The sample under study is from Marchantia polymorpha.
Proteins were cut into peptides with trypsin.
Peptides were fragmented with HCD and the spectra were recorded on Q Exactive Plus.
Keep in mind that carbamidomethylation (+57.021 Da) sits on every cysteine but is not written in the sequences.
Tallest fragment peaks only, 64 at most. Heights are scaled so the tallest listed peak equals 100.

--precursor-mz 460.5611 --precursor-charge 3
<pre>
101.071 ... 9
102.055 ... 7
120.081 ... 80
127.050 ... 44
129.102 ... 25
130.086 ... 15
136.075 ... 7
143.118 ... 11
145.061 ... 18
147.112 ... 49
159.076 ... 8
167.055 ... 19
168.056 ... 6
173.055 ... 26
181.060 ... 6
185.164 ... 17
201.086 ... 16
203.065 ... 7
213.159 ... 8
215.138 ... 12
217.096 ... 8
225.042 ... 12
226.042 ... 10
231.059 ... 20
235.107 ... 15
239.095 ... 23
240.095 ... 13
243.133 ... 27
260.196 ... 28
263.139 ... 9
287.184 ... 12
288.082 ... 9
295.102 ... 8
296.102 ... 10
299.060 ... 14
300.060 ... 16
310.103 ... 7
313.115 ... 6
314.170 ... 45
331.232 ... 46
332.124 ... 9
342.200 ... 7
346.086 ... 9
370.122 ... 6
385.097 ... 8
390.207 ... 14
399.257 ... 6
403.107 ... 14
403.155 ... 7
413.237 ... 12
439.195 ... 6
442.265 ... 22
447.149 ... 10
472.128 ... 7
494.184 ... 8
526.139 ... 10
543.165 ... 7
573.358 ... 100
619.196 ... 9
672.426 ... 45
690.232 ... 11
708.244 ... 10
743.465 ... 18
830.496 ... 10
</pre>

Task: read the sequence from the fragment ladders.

In neutral form, the 3+ precursor at m/z 460.5611 has a mass of 1378.661 Da.

y fragments, read from the C-terminus, starting with one water and one proton (19.018):
y1 147.112: +128.094 = K
y2 260.196: +113.084 = L/I
y3 331.232: +71.036 = A
y5 573.358: +242.126 = a gap that may be E + L/I, or K + N (this step gives no order)
y6 672.426: +99.068 = V
y7 743.465: +71.039 = A
y8 830.496: +87.031 = S
MH+ minus the last y ion: 549.17 = an open gap

The b series goes from the N-terminus, and its starting value is a proton (1.007):
b2 173.055: +172.048 = a gap that may be D + G (this step gives no order)
b3 288.082: +115.027 = D
b4 403.107: +115.025 = D
b? 708.244: +305.137 = an open gap

Given the precursor mass, the b ion at 403.107 and the y ion at 830.496 break bonds that are 147.07 apart: F

The steps fix <gap 172.048>DDFSAV<gap 242.126>ALK, where a mass stands for residues that they leave open. Each L may be isoleucine.

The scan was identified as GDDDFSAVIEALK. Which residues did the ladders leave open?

GD weighs 172.048, for the gap of 172.048.
IE weighs 242.127, for the gap of 242.126.
Whole peptide: calculated 1378.662 Da, measured 1378.661.

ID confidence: confident, 99%
Annotation:
- imm(E), 102.055
- imm(F), 120.081
- y1-H2O, 129.102
- y1-NH3, 130.086
- a2, 145.061
- y1, 147.112
- SA internal, 159.076
- b2, 173.055
- VI-CO internal, 185.164
- EA internal, 201.086
- DD-CO internal, 203.065
- VI internal, 213.159
- IE-CO internal, 215.138
- FS-H2O internal, 217.096
- DD internal, 231.059
- FS internal, 235.107
- IE internal, 243.133
- y2, 260.196
- y5++, 287.184
- b3, 288.082
- IEA internal, 314.170
- y3, 331.232
- VIE internal, 342.200
- DDD internal, 346.086
- b4-H2O, 385.097
- b4, 403.107
- AVIE internal, 413.237
- y4-H2O, 442.265
- y5, 573.358
- b6-H2O, 619.196
- y6, 672.426
- b7-H2O, 690.232
- b7, 708.244
- y7, 743.465
- y8, 830.496